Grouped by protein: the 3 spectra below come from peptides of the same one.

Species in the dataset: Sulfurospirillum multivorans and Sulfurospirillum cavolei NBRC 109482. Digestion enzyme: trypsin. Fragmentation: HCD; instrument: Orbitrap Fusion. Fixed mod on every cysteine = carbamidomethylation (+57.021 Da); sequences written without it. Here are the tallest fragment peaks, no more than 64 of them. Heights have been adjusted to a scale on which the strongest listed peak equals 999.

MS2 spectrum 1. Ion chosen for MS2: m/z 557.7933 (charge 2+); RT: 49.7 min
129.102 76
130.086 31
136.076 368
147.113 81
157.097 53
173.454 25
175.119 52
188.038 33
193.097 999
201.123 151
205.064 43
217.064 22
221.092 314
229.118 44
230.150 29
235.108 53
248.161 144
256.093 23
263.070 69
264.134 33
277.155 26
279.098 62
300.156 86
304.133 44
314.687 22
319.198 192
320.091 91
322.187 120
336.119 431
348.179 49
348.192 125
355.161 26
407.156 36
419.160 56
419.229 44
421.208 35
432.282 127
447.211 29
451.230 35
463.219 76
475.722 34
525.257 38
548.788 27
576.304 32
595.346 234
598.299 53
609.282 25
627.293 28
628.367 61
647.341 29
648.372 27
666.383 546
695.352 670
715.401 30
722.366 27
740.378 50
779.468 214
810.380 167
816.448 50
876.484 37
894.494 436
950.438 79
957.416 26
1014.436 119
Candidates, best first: {"GYDIAYLATK": "99%"}
Explained peaks:
147.113	y1 +K
248.161	y2 +T
319.198	y3 +A
432.282	y4 +L
595.346	y5 +Y
666.383	y6 +A
779.468	y7 +I
894.494	y8 +D
221.092	b2 +GY
336.119	b3 +D
129.102	y1-H2O
130.086	y1-NH3
230.150	y2-H2O
648.372	y6-H2O
876.484	y8-H2O
193.097	a2
548.788	precursor-H2O 2+
201.123	internal DI-CO
229.118	internal DI
235.108	internal AY
277.155	internal YL
279.098	internal YD
300.156	internal DIA
348.192	internal IAY
419.229	internal AYLA
463.219	internal YDIA
136.076	imm Y
Probably co-isolated: VGM(+15.99)DPFEFR/2 at m/z 557.26, with b2 157.097, y1 175.119, b3 304.133, y2 322.187, b4 419.160, y3 451.230, y4 598.299, y5 695.352, y6 810.380, y7 957.416, y8 1014.436

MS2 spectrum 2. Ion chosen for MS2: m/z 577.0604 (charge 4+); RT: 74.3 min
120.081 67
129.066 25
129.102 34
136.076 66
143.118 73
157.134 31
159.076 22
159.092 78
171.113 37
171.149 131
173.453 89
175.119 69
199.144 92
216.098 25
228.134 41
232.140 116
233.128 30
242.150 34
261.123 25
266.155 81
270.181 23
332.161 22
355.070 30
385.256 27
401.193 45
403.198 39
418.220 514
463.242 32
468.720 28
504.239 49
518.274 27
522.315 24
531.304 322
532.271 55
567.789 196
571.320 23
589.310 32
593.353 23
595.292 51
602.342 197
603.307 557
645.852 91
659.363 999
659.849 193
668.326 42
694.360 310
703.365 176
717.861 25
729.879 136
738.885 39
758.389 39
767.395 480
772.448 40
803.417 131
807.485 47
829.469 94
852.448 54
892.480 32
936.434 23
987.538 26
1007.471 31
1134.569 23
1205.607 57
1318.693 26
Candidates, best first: {"VVASTHAHPYAAISAGIGALWGR": "99%"}
Explained peaks:
175.119	y1 +R
232.140	y2 +G
418.220	y3 +W
531.304	y4 +L
266.155	y4 2+
602.342	y5 +A
659.363	y6 +G
772.448	y7 +I
829.469	y8 +G
987.538	y10 +SA
199.144	b2 +VV
270.181	b3 +A
803.417	b8
532.271	b10 2+ +PY
1134.569	b11 +A
567.789	b11 2+
1205.607	b12 +A
603.307	b12 2+
1318.693	b13 +I
659.849	b13 2+
703.365	b14 2+ +S
738.885	b15 2+ +A
767.395	b16 2+ +G
852.448	b18 2+ +IG
401.193	y3-NH3
694.360	b14-H2O 2+
729.879	b15-H2O 2+
758.389	b16-H2O 2+
171.149	a2
129.066	internal AG
143.118	internal VA-CO
159.076	internal AS
171.113	internal VA
216.098	internal SAG
228.134	internal GIG
233.128	internal PY-CO
242.150	internal AGI
261.123	internal PY
332.161	internal PYA
403.198	internal PYAA
136.076	imm Y
159.092	imm W

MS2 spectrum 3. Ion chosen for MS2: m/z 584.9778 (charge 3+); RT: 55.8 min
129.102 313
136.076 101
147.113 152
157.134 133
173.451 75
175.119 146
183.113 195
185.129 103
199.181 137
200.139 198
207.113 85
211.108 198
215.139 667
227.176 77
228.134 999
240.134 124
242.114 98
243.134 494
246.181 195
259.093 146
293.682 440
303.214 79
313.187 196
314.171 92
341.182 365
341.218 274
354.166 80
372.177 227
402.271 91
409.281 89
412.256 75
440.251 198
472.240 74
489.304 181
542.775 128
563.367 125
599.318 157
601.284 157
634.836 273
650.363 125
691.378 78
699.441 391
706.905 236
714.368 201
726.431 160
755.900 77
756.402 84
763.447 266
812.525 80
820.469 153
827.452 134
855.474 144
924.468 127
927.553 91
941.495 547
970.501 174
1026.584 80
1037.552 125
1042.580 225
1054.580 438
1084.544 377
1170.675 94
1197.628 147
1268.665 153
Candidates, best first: {"IEEIALNDEYFIKR": "99%"}
Explained peaks:
175.119	y1 +R
303.214	y2 +K
563.367	y4 +FI
726.431	y5 +Y
855.474	y6 +E
970.501	y7 +D
1084.544	y8 +N
542.775	y8 2+
1197.628	y9 +L
599.318	y9 2+
1268.665	y10 +A
634.836	y10 2+
691.378	y11 2+ +I
755.900	y12 2+ +E
243.134	b2 +IE
372.177	b3 +E
200.139	y3-NH3 2+
354.166	b3-H2O
215.139	a2
314.171	internal EIA
412.256	internal IALN
136.076	imm Y
756.402	y12 2+ isotope
Probably co-isolated: LNIIEKDDILPSGVVK/3 at m/z 585.01, with y1 147.113, b2 228.134, y2 246.181, b3 341.218, y4 402.271, y5 489.304, y7 699.441, y8 812.525, y9 927.553, b8 941.495, y10 1042.580, b9 1054.580, y11 1170.675

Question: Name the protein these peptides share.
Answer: Citrate synthase (cisY, A0AA86DZI5, Sulfurospirillum multivorans).

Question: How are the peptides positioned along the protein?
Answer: GYDIAYLATK (73-82), VVASTHAHPYAAISAGIGALWGR (243-265), IEEIALNDEYFIKR (345-358).

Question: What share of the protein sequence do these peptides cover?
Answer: In residues: 47 of 428, or 11%.